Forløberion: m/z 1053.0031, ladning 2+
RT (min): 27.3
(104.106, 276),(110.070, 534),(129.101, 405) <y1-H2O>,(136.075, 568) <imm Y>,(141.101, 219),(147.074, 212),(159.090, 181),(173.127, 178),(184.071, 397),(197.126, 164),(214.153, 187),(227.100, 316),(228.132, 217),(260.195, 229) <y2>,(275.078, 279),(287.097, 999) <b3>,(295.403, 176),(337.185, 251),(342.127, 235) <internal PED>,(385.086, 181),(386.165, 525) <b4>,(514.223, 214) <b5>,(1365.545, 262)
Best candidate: DGNVQIIPEDSAAQEYDLK - toss-up
Neutral mass: 2103.992 Da

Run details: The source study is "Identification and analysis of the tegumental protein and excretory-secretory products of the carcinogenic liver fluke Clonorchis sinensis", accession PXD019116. The study covers Rattus norvegicus and Clonorchis sinensis. Recorded for this sample: time: adult stage. Enzyme: trypsin. Instrument | LTQ Orbitrap Elite.